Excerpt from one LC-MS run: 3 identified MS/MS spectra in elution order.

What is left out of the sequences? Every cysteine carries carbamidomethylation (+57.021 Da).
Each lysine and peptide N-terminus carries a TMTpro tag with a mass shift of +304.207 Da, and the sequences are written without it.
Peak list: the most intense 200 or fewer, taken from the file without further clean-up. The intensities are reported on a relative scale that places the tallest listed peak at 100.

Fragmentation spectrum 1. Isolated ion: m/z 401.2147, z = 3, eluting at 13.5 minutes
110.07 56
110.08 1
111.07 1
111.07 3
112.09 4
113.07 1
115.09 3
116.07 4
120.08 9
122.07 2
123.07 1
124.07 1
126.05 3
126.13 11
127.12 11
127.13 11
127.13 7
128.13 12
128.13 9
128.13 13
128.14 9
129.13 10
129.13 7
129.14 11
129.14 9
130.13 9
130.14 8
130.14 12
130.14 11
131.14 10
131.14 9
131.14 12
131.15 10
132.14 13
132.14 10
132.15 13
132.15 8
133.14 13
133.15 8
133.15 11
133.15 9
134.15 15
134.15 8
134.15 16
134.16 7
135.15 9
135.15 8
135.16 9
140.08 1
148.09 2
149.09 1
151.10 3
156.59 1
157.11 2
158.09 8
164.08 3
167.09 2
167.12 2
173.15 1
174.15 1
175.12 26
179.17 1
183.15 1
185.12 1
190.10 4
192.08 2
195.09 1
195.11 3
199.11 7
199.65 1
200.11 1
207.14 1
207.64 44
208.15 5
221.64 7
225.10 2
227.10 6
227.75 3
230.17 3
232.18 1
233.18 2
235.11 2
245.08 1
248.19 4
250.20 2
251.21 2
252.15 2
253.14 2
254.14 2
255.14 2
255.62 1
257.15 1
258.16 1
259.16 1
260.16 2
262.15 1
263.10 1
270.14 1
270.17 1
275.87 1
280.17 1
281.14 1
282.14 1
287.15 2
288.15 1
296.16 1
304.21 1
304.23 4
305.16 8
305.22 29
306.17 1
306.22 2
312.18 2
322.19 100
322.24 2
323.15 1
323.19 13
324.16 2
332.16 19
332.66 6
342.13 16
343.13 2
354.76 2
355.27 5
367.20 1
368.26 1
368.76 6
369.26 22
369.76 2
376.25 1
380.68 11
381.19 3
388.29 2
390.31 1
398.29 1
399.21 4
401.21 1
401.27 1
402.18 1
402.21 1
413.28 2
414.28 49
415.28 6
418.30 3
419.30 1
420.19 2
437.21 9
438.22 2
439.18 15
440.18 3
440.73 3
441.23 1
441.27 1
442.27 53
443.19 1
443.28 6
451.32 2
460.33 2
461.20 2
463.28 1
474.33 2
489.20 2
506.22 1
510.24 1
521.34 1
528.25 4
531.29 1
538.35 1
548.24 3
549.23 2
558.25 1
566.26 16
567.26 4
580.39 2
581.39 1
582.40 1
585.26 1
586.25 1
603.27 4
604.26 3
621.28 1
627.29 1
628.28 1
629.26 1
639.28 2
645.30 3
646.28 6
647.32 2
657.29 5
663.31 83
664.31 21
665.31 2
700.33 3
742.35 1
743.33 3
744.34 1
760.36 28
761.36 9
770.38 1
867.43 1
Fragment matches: immonium H (110.07), immonium H iso1 (111.07), immonium R-NH3 (112.09), immonium F (120.08), tag reporter (126.13), tag reporter (127.12), tag reporter (127.13), tag reporter (127.13), tag reporter (128.13), tag reporter (128.13), tag reporter (128.13), tag reporter (128.14), tag reporter (129.13), tag reporter (129.13), tag reporter (129.14), tag reporter (129.14), tag reporter (130.13), tag reporter (130.14), tag reporter (130.14), tag reporter (130.14), tag reporter (131.14), tag reporter (131.14), tag reporter (131.14), tag reporter (131.15), tag reporter (132.14), tag reporter (132.14), tag reporter (132.15), tag reporter (132.15), tag reporter (133.14), tag reporter (133.15), tag reporter (133.15), tag reporter (133.15), tag reporter (134.15), tag reporter (134.15), tag reporter (134.15), tag reporter (134.16), tag reporter (135.15), tag reporter (135.15), tag reporter (135.16), y1-H2O (157.11), y1-NH3 (158.09), PP-CO internal (167.12), y1 (175.12), PP internal (195.11), PE-CO internal (199.11), b1++ (221.64), PE internal (227.10), DF-CO internal (235.11), ED internal (245.08), DF internal (263.10), b2++ (270.17), y2-NH3 (305.16), whole tag (305.22), y2-NH3 iso1 (306.17), whole tag iso1 (306.22), y2 (322.19), y5-H2O++ (323.15), y2 iso1 (323.19), PPE internal (324.16), y5++ (332.16), y5++ iso1 (332.66), PED internal (342.13), PED internal iso1 (343.13), y6++ (380.68), y6++ iso1 (381.19), p+++ (401.21), a1 (414.28), a1 iso1 (415.28), y3-NH3 (420.19), y3 (437.21), y3 iso1 (438.22), PPED internal (439.18), PPED internal iso1 (440.18), b5++ (440.73), b5++ iso1 (441.23), b1 (442.27), b1 iso1 (443.28), PEDF internal (489.20), y4-H2O (548.24), y4-NH3 (549.23), y4 (566.26), y4 iso1 (567.26), PPEDF internal (586.25), y5-H2O (645.30), y5-NH3 (646.28), y5 (663.31), y5 iso1 (664.31), y5 iso2 (665.31), y6-H2O (742.35), y6-NH3 (743.33), y6-NH3 iso1 (744.34), y6 (760.36), y6 iso1 (761.36)
Top hit: HPPEDFR
Chance of being right: 99%
Other possibilities: none
Cleavages seen: 6 of 6
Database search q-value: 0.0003

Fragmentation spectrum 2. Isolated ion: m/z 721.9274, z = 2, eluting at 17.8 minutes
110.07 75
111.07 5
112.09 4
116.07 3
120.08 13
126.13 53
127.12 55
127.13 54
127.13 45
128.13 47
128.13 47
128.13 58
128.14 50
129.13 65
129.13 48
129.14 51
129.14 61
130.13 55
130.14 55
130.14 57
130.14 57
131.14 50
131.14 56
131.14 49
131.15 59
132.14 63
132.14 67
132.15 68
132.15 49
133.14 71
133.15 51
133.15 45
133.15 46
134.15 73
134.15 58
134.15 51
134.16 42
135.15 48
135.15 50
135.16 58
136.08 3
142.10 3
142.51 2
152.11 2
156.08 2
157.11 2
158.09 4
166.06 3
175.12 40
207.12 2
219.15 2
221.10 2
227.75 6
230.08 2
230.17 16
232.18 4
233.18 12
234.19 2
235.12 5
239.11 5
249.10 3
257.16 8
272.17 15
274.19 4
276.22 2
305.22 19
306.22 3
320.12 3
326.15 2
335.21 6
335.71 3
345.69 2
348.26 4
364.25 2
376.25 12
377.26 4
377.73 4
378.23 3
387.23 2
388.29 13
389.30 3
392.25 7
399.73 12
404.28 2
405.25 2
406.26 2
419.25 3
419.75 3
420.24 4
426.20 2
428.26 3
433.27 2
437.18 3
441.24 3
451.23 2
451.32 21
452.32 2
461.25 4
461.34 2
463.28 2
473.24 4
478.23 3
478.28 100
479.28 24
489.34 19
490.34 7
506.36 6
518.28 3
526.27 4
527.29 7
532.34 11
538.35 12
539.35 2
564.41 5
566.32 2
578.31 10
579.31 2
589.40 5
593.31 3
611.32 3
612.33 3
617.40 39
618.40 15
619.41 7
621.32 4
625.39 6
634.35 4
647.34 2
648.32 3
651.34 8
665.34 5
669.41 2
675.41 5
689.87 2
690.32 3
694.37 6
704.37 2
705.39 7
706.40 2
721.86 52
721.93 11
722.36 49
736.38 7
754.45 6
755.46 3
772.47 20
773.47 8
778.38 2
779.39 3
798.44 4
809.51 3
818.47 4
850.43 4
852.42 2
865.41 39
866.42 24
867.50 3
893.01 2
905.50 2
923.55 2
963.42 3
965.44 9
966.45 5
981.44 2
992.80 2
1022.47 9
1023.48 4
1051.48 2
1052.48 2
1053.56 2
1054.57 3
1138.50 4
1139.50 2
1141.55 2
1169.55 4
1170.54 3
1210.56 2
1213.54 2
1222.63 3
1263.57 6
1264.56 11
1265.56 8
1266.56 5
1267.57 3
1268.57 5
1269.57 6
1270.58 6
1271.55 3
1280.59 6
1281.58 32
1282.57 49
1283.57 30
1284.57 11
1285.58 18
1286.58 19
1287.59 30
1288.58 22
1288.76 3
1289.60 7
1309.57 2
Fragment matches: tag reporter (126.13), tag reporter (127.12), tag reporter (127.13), tag reporter (127.13), tag reporter (128.13), tag reporter (128.13), tag reporter (128.13), tag reporter (128.14), tag reporter (129.13), tag reporter (129.13), tag reporter (129.14), tag reporter (129.14), tag reporter (130.13), tag reporter (130.14), tag reporter (130.14), tag reporter (130.14), tag reporter (131.14), tag reporter (131.14), tag reporter (131.14), tag reporter (131.15), tag reporter (132.14), tag reporter (132.14), tag reporter (132.15), tag reporter (132.15), tag reporter (133.14), tag reporter (133.15), tag reporter (133.15), tag reporter (133.15), tag reporter (134.15), tag reporter (134.15), tag reporter (134.15), tag reporter (134.16), tag reporter (135.15), tag reporter (135.15), tag reporter (135.16), whole tag (305.22), whole tag iso1 (306.22), b1 (406.26), y1 (451.32), y1 iso1 (452.32), y2 (538.35), y2 iso1 (539.35), y3 (625.39), b3 (634.35), b4 (705.39), b4 iso1 (706.40), p++ (721.93), y5 (809.51), b5 (818.47), b6 (905.50), y6 (923.55)
Top hit: TNNAISSK
Chance of being right: 90%
Other possibilities: none
Cleavages seen: 7 of 7
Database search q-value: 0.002

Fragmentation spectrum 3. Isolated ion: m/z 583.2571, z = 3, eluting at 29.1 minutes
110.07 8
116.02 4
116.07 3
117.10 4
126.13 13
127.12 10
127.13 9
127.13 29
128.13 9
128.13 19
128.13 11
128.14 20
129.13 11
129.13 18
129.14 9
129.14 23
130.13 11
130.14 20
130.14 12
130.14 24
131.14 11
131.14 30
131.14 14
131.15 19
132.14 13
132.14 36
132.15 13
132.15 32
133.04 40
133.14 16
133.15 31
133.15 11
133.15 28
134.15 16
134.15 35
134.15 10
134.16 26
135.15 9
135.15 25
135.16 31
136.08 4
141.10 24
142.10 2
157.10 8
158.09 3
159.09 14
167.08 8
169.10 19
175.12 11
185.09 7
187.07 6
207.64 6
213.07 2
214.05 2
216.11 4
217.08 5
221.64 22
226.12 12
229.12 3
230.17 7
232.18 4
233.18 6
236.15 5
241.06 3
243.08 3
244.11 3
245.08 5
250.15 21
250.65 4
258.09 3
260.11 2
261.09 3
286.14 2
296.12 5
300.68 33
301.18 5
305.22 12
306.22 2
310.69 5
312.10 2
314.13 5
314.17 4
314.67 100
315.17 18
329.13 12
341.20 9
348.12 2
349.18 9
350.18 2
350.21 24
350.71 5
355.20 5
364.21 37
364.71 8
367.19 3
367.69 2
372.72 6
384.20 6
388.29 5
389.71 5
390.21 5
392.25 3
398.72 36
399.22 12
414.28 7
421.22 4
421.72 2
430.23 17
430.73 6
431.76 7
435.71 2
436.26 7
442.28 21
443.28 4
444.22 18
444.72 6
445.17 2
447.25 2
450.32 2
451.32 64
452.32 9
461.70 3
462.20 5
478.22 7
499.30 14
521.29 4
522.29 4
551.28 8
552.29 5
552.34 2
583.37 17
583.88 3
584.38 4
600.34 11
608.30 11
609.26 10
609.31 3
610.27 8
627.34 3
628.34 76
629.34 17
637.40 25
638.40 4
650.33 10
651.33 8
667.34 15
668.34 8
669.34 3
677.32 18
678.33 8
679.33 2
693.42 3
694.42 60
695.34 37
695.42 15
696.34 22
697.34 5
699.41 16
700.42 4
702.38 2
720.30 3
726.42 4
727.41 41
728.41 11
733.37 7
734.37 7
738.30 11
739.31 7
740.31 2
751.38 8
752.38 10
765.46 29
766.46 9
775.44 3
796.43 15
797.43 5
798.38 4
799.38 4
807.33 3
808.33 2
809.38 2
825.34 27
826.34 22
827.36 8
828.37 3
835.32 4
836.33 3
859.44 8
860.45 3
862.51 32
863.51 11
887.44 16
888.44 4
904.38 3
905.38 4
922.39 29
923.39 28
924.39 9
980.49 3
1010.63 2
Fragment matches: tag reporter (126.13), tag reporter (127.12), tag reporter (127.13), tag reporter (127.13), tag reporter (128.13), tag reporter (128.13), tag reporter (128.13), tag reporter (128.14), tag reporter (129.13), tag reporter (129.13), tag reporter (129.14), tag reporter (129.14), tag reporter (130.13), tag reporter (130.14), tag reporter (130.14), tag reporter (130.14), tag reporter (131.14), tag reporter (131.14), tag reporter (131.14), tag reporter (131.15), tag reporter (132.14), tag reporter (132.14), tag reporter (132.15), tag reporter (132.15), tag reporter (133.14), tag reporter (133.15), tag reporter (133.15), tag reporter (133.15), tag reporter (134.15), tag reporter (134.15), tag reporter (134.15), tag reporter (134.16), tag reporter (135.15), tag reporter (135.15), tag reporter (135.16), y1-NH3 (158.09), y1 (175.12), whole tag (305.22), whole tag iso1 (306.22), y3 (349.18), y3 iso1 (350.18), b1 (436.26), y8++ (461.70), y4 (478.22), b2 (551.28), b2 iso1 (552.29), b3 (608.30), y5 (609.26), b3 iso1 (609.31), y5 iso1 (610.27), a4 (667.34), a4 iso1 (668.34), a4 iso2 (669.34), b4-H2O (677.32), b4-H2O iso1 (678.33), b4-H2O iso2 (679.33), b4 (695.34), b4 iso1 (696.34), b4 iso2 (697.34), y6-H2O (720.30), y6 (738.30), y6 iso1 (739.31), y6 iso2 (740.31), y7-H2O (807.33), y7-H2O iso1 (808.33), y7 (825.34), y7 iso1 (826.34), y8-H2O (904.38), y8 (922.39), y8 iso1 (923.39), y8 iso2 (924.39)
Top hit: MDGSMPSEMESSR
Chance of being right: 99%
Other possibilities: none
Cleavages seen: 11 of 12
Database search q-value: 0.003

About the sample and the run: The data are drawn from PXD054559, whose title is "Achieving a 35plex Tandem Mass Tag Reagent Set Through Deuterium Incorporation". Material from Homo sapiens was analysed. Experimental condition: material: cells. Cleaved with trypsin. Fragmented using HCD.